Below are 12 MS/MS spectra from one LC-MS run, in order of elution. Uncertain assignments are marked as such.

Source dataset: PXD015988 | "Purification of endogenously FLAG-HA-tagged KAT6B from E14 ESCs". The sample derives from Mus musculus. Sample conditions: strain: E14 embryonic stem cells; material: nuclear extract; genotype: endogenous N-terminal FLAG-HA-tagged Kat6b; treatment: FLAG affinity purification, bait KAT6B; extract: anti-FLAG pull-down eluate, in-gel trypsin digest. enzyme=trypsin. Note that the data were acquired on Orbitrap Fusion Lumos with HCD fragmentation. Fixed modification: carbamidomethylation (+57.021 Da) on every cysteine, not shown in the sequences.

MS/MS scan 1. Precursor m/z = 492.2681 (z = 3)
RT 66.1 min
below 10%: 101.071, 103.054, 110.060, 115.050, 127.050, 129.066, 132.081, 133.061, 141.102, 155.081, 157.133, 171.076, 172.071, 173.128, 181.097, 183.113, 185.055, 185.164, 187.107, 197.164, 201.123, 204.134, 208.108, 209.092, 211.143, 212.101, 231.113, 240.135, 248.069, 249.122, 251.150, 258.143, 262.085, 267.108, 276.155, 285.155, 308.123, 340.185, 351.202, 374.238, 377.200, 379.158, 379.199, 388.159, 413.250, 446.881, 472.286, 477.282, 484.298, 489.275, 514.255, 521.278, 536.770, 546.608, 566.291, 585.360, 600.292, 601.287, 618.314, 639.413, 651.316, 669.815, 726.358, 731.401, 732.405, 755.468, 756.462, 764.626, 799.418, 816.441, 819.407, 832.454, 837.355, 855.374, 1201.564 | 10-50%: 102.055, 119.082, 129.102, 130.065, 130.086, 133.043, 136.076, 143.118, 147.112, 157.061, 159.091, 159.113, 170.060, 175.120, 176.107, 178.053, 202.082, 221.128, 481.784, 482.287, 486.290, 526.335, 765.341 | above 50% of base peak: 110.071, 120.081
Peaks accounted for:
y1 +K: 147.112
y2 +G: 204.134
y3++ +L: 159.113
y4 +G: 374.238
y5 +M[Oxidation]: 521.278
y7 +DE: 765.341
b4: 413.250
b5 +I: 526.335
b6 +L: 639.413
y1-H2O: 129.102
y1-NH3: 130.086
y2-NH3: 187.107
E immonium: 102.055
Proposed sequence: KLNGILADEM[Oxidation]GLGK
Reliability: fairly high, 90%
Formula: C63H111N17O21S
Monoisotopic mass: 1473.7861 Da
Backbone bonds with an ion: 9 of 13
Neutral mass: 1473.782 Da

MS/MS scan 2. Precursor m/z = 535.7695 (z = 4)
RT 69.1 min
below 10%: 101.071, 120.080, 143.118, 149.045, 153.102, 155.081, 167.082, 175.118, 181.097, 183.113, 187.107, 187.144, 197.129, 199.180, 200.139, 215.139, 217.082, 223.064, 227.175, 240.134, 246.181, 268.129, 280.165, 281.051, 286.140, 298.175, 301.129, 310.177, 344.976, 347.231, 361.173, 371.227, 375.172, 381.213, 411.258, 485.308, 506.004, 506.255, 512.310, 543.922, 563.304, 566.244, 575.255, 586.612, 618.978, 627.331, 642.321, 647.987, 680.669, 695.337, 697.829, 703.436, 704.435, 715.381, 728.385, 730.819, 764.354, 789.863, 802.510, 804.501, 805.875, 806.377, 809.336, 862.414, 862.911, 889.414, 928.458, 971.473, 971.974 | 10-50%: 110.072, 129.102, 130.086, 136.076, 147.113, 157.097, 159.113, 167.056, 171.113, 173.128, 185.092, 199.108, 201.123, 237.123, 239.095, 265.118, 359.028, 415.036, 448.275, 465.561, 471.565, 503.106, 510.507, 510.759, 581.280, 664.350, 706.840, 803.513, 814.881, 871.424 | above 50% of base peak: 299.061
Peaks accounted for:
y1 +K: 147.113
y2 +V: 246.181
y3 +T: 347.231
y4 +T: 448.275
y5 +D: 563.304
y6 +T: 664.350
y11++: 706.840
y11+++: 471.565
y12++ +D: 764.354
y13++ +T: 814.881
y14++ +I: 871.424
y14+++: 581.280
y15+++ +L: 618.978
y16++ +S: 971.473
y16+++: 647.987
y17++++ +P: 510.507
b2 +TP: 199.108
b3 +S: 286.140
b5 +LI: 512.310
b7 +TD: 728.385
y1-H2O: 129.102
y1-NH3: 130.086
y11-H2O++: 697.829
y13-H2O++: 805.875
y13-NH3++: 806.377
y14-H2O++: 862.414
y14-NH3++: 862.911
b2-H2O: 181.097
b3-H2O: 268.129
b4-H2O: 381.213
a2: 171.113
PSL-H2O internal: 280.165
PSL internal: 298.175
PSLI internal: 411.258
PSLITD internal: 627.331
H immonium: 110.072
Y immonium: 136.076
y17++++ isotope: 510.759
Proposed sequence: TPSLITDYREYHTDTTVK
Reliability: high, 99%
Formula: C94H146N24O33
Monoisotopic mass: 2139.0484 Da
Backbone bonds with an ion: 13 of 17
Protein: DNA topoisomerase 2-alpha (Top2a, Q01320)
Neutral mass: 2139.049 Da

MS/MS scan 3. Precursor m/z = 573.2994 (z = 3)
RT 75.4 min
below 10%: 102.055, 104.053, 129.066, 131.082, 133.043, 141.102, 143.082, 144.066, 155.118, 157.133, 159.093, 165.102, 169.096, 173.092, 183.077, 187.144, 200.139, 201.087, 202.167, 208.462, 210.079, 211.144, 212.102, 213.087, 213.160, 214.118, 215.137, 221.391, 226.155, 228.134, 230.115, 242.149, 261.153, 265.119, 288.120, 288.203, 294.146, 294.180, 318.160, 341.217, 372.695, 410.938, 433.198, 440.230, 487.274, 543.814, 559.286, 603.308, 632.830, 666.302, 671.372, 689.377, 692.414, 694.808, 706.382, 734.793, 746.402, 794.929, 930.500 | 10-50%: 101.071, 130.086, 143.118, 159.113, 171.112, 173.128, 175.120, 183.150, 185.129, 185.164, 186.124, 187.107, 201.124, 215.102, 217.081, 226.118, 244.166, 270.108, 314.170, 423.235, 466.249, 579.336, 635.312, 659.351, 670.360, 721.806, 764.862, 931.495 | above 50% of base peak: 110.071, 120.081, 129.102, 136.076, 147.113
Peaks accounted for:
y1 +K: 147.113
y6: 689.377
y8++ +RQ: 487.274
y9++ +L: 543.814
y10++ +A: 579.336
y11++ +C: 659.351
y14++ +ASL: 794.929
b2 +EA: 201.087
b3 +S: 288.120
y1-H2O: 129.102
y1-NH3: 130.086
y6-H2O: 671.372
b2-H2O: 183.077
b3-H2O: 270.108
a1: 102.055
a2: 173.092
Q immonium: 101.071
C(cam) immonium: 133.043
Proposed sequence: EASLCALRQEITAQK
Reliability: high, 98%
Formula: C71H124N22O25S
Monoisotopic mass: 1716.8829 Da
Backbone bonds with an ion: 9 of 14
Protein: Nuclear valosin-containing protein-like (Nvl, Q9DBY8)
Neutral mass: 1716.876 Da

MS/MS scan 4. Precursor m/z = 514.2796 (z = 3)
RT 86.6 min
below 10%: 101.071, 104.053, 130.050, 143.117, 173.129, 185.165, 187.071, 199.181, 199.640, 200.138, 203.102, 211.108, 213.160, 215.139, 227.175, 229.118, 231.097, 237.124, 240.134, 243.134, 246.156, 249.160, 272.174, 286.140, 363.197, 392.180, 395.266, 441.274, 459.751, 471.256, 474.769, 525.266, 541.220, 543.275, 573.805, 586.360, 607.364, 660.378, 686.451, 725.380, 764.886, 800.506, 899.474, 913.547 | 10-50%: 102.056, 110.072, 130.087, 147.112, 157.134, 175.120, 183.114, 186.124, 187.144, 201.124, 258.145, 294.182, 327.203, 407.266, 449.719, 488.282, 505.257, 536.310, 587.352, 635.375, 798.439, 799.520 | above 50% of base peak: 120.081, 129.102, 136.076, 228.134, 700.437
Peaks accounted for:
y1 +K: 147.112
y2 +F: 294.182
y3 +L: 407.266
y4 +E: 536.310
y5 +V: 635.375
y6 +Y: 798.439
y7 +T: 899.474
b2 +EK: 258.145
b5 +VGE: 543.275
y1-H2O: 129.102
y1-NH3: 130.087
b2-H2O: 240.134
b5-H2O: 525.266
b7-H2O: 725.380
b7-H2O++: 363.197
a1: 102.056
VGE internal: 286.140
YVE internal: 392.180
F immonium: 120.081
Y immonium: 136.076
Proposed sequence: EKVGEVTYVELFK
Reliability: high, 99%
Formula: C72H113N15O22
Monoisotopic mass: 1539.8185 Da
Backbone bonds with an ion: 9 of 12
Protein: Myelin expression factor 2 (Myef2, Q8C854)
Neutral mass: 1539.817 Da
Probable co-eluting peptide: INVLVLEAR, charge 2, m/z 513.82; its peaks: y1 175.120, b2 228.134, y2 246.156, b3 327.203, y4 488.282, y5 587.352, y6 700.437, y8 913.547

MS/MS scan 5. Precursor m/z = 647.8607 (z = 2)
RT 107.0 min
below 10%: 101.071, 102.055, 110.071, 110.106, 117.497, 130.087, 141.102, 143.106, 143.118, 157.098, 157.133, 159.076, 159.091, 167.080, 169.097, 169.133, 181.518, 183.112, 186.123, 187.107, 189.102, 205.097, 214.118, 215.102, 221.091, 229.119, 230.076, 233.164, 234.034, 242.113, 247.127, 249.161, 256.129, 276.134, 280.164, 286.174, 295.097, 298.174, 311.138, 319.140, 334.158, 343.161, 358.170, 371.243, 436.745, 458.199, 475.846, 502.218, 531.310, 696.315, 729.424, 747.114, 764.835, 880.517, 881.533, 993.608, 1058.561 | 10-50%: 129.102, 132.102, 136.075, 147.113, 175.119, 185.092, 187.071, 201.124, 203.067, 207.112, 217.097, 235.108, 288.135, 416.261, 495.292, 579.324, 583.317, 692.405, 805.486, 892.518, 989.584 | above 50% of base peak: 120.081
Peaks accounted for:
y1 +R: 175.119
y4 +GAL: 416.261
y5 +Y: 579.324
y6 +L: 692.405
y7 +L: 805.486
y8 +S: 892.518
y9 +P: 989.584
y9++: 495.292
b2 +FS: 235.108
b2-H2O: 217.097
b3-H2O: 288.135
a2: 207.112
AP-CO internal: 141.102
PS-CO internal: 157.098
SA internal: 159.076
PS-H2O internal: 167.080
AP internal: 169.097
SL-H2O internal: 183.112
PS internal: 185.092
SL internal: 201.124
YG internal: 221.091
SAP internal: 256.129
PSL-H2O internal: 280.164
PSL internal: 298.174
SAPS internal: 343.161
F immonium: 120.081
Y immonium: 136.075
Proposed sequence: FSAPSLLYGALR
Reliability: high, 99%
Formula: C61H95N15O16
Monoisotopic mass: 1293.7081 Da
Backbone bonds with an ion: 8 of 11
Protein: E1A-binding protein p400 (Ep400, Q8CHI8)
Neutral mass: 1293.707 Da

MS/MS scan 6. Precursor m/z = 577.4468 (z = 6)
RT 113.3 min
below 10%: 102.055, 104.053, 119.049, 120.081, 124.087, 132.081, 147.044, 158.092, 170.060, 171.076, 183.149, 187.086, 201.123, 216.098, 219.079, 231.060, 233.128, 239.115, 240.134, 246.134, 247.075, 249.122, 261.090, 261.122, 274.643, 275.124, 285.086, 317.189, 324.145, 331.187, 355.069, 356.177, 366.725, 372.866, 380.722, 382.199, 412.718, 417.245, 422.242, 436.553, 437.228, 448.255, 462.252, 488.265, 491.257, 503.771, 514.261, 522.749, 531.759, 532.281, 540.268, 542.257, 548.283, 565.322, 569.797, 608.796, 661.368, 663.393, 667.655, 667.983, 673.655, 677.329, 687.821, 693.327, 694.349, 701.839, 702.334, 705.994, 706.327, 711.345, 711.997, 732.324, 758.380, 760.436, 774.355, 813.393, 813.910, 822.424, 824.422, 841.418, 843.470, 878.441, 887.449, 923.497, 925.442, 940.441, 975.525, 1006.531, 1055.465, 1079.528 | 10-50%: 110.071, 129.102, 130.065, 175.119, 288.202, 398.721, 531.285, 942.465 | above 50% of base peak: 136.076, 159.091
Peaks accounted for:
y1 +R: 175.119
y2 +L: 288.202
y3 +E: 417.245
y4 +N: 531.285
y5 +Y: 694.349
y6 +F: 841.418
y7 +T: 942.465
y8 +H: 1079.528
y8++: 540.268
y9++ +H: 608.796
y10++ +W: 701.839
y11++ +I: 758.380
y12++ +K: 822.424
b2 +YP: 261.122
y1-NH3: 158.092
y4-NH3: 514.261
y5-NH3: 677.329
y7-NH3: 925.442
y8-NH3++: 531.759
y10-NH3++: 693.327
y12-NH3++: 813.910
y13-NH3++: 878.441
a2: 233.128
VT internal: 201.123
TN internal: 216.098
DD internal: 231.060
HT internal: 239.115
TF internal: 249.122
HH internal: 275.124
WH internal: 324.145
IWH internal: 437.228
KIWH internal: 565.322
E immonium: 102.055
M immonium: 104.053
H immonium: 110.071
F immonium: 120.081
Y immonium: 136.076
W immonium: 159.091
Proposed sequence: YPIEHGIVTNWDDM[Oxidation]EKIWHHTFYNELR
Reliability: fairly high, 90%
Formula: C159H223N41O45S
Monoisotopic mass: 3458.6142 Da
Backbone bonds with an ion: 13 of 26
Neutral mass: 3458.637 Da

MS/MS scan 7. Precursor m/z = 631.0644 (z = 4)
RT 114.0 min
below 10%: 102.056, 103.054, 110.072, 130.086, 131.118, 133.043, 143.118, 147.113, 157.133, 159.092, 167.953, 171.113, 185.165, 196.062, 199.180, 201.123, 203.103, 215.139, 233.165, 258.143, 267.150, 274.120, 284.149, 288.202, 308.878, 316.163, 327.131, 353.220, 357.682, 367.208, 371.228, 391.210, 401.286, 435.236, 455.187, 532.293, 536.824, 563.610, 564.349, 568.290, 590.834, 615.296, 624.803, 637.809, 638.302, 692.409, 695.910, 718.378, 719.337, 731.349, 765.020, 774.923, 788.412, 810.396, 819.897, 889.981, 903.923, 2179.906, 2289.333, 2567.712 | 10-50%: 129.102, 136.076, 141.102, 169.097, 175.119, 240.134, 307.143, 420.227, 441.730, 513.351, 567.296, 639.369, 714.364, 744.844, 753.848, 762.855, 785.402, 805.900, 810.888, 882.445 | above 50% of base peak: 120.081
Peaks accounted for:
y1 +K: 147.113
y2 +C: 307.143
y3 +L: 420.227
y4 +F: 567.296
y4++: 284.149
y5 +F: 714.364
y5++: 357.682
y6 +A: 785.402
y7 +P: 882.445
y7++: 441.730
b2 +EK: 258.143
b3 +L: 371.228
y1-H2O: 129.102
y1-NH3: 130.086
b2-H2O: 240.134
b3-H2O: 353.220
a1: 102.056
PA-CO internal: 141.102
PA internal: 169.097
LT internal: 215.139
LC internal: 274.120
PAF internal: 316.163
F immonium: 120.081
C(cam) immonium: 133.043
Y immonium: 136.076
Proposed sequence: EKLTELMFEQYNIPAFFLCK
Reliability: fairly high, 90%
Formula: C118H177N25O32S2
Monoisotopic mass: 2520.2433 Da
Backbone bonds with an ion: 9 of 19
Protein: Actin-like protein 6B (Actl6b, Q99MR0)
Neutral mass: 2520.228 Da

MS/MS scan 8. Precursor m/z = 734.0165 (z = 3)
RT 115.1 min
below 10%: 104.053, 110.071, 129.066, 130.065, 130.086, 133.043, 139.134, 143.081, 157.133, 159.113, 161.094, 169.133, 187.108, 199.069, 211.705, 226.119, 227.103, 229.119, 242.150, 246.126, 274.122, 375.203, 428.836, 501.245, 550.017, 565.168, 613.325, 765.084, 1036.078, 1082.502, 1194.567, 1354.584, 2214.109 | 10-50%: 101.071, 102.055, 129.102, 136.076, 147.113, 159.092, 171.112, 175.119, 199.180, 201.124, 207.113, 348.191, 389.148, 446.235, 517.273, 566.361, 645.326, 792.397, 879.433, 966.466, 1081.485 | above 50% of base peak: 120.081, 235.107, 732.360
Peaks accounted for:
y1 +R: 175.119
y3 +AE: 375.203
y4 +A: 446.235
y5 +A: 517.273
y6 +Q: 645.326
y7 +S: 732.360
y8 +F: 879.433
y9 +S: 966.466
y10 +D: 1081.485
y11 +L: 1194.567
y12 +C: 1354.584
b2 +SF: 235.107
b3 +L: 348.191
a2: 207.113
AA internal: 143.081
ID-CO internal: 201.124
ID internal: 229.119
CL-CO internal: 246.126
CL internal: 274.122
CLD internal: 389.148
Q immonium: 101.071
E immonium: 102.055
F immonium: 120.081
C(cam) immonium: 133.043
Proposed sequence: SFLIDNGVCLDSFSQAAAER
Reliability: high, 99%
Formula: C94H146N26O33S
Monoisotopic mass: 2199.0266 Da
Backbone bonds with an ion: 13 of 19
Protein: Probable RNA-binding protein 19 (Rbm19, Q8R3C6)
Neutral mass: 2199.028 Da

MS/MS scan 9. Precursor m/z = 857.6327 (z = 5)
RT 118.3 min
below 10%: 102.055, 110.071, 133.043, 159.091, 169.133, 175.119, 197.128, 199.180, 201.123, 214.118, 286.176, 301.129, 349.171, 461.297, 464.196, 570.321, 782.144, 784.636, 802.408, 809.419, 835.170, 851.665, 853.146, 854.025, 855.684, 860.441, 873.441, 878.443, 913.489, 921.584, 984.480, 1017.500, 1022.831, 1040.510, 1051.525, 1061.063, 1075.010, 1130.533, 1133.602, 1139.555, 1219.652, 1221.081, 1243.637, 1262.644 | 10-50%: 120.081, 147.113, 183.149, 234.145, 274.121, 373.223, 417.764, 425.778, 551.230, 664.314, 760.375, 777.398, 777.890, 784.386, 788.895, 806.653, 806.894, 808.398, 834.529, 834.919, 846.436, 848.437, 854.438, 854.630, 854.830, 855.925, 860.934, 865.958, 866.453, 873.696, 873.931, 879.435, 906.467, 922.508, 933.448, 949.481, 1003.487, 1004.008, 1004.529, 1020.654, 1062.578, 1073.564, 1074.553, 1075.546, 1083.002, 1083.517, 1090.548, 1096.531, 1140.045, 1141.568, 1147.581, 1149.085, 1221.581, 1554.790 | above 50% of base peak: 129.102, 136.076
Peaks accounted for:
y1 +K: 147.113
y2 +S: 234.145
y3 +D: 349.171
y4 +D: 464.196
y5 +S: 551.230
y6 +L: 664.314
y7 +L: 777.398
y8 +A: 848.437
y9 +T: 949.481
y10 +L: 1062.578
y11 +A: 1133.602
y12 +E: 1262.644
y19++: 1083.002
y20++ +L: 1139.555
y21++ +Y: 1221.081
y27+++: 1022.831
b5: 570.321
b7 +FE: 846.436
b9 +PF: 1090.548
b15++: 865.958
b16++ +L: 922.508
y1-H2O: 129.102
y7-NH3: 760.375
y20-H2O++: 1130.533
b16-H2O++: 913.489
precursor-H2O^5: 854.025
ALT internal: 286.176
PFK internal: 373.223
E immonium: 102.055
H immonium: 110.071
F immonium: 120.081
C(cam) immonium: 133.043
Y immonium: 136.076
b15++ isotope: 866.453
y21++ isotope: 1221.581
Proposed sequence: KVNIDFEPFKPINTSLYLCDNKFHTEALTALLSDDSK
Reliability: high, 99%
Formula: C193H299N47O61S
Monoisotopic mass: 4283.1460 Da
Backbone bonds with an ion: 20 of 36
Protein: Eukaryotic peptide chain release factor subunit 1 (Etf1, Q8BWY3)
Neutral mass: 4283.127 Da

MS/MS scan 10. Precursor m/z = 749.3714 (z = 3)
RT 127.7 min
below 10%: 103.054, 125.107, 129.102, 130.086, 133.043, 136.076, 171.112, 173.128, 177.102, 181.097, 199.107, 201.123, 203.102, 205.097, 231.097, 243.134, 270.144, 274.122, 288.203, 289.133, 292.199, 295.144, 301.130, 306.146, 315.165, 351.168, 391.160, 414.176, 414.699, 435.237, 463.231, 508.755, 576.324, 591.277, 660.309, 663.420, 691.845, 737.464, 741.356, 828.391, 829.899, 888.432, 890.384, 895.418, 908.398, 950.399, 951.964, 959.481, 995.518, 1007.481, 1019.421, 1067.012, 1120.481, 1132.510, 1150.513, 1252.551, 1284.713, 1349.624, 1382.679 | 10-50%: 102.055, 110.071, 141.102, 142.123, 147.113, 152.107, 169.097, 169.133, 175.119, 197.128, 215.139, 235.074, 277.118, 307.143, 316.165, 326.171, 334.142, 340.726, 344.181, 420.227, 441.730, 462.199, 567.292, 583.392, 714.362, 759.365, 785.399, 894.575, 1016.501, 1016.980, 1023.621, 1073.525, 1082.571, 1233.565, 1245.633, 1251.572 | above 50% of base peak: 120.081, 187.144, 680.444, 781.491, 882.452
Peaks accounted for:
y1 +K: 147.113
y2 +C: 307.143
y3 +L: 420.227
y4 +F: 567.292
y5 +F: 714.362
y6 +A: 785.399
y7 +P: 882.452
y7++: 441.730
y9 +SI: 1082.571
y10 +Y: 1245.633
y11 +H: 1382.679
y11++: 691.845
y13++ +FE: 829.899
y14++ +M: 895.418
y15++ +L: 951.964
y17++ +TE: 1067.012
b2 +LT: 215.139
b3 +E: 344.181
b10: 1251.572
y1-H2O: 129.102
y1-NH3: 130.086
y2-H2O: 289.133
y16-H2O++: 1007.481
b2-H2O: 197.128
b3-H2O: 326.171
b10-H2O: 1233.565
a2: 187.144
PA-CO internal: 141.102
PA internal: 169.097
SI-CO internal: 173.128
SI internal: 201.123
TE-CO internal: 203.102
TE internal: 231.097
EL internal: 243.134
LC internal: 274.122
FE internal: 277.118
FF internal: 295.144
HY internal: 301.130
PAF internal: 316.165
FEH internal: 414.176
PAFF internal: 463.231
E immonium: 102.055
H immonium: 110.071
F immonium: 120.081
C(cam) immonium: 133.043
Y immonium: 136.076
Proposed sequence: LTELMFEHYSIPAFFLCK
Reliability: high, 99%
Formula: C107H156N22O27S2
Monoisotopic mass: 2245.0952 Da
Backbone bonds with an ion: 16 of 17
Protein: Actin-like protein 6A (Actl6a, Q9Z2N8)
Neutral mass: 2245.092 Da
Probable co-eluting peptide: M[Oxidation]SVQPTVSLGGFEITPPVVLR, charge 3, m/z 748.41; its peaks: y1 175.119, b2 235.074, y2 288.203, b3 334.142, b4 462.199, y5 583.392, y6 680.444, b7 759.365, y7 781.491, y8 894.575, b9 959.481, b10 1016.501, y9 1023.621, b11 1073.525

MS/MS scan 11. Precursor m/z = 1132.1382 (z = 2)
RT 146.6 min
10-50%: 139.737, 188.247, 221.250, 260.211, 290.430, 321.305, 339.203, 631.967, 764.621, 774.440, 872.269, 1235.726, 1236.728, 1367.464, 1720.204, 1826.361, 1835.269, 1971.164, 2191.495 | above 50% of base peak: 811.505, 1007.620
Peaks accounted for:
y8: 811.505
y10 +PV: 1007.620
y12 +ID: 1235.726
PQI internal: 339.203
y12 isotope: 1236.728
Proposed sequence: GQVSEMAVLLIDPVPQIAALAK
Reliability: low, 60%
Neutral mass: 2262.262 Da

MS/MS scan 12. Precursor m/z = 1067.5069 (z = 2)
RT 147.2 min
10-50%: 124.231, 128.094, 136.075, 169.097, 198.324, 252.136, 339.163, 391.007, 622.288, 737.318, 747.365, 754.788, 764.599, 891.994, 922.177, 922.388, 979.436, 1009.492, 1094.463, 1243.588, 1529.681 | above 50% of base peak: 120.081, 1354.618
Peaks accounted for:
y5: 622.288
y6 +D: 737.318
y8 +EI: 979.436
y9 +D: 1094.463
y11 +FI: 1354.618
F immonium: 120.081
Y immonium: 136.075
Proposed sequence: FYSPATIFIDEIDSICSR
Reliability: fairly high, 90%
Formula: C96H144N22O31S
Monoisotopic mass: 2133.0089 Da
Backbone bonds with an ion: 5 of 17
Protein: Katanin p60 ATPase-containing subunit A1 (Katna1, Q9WV86)
Neutral mass: 2132.999 Da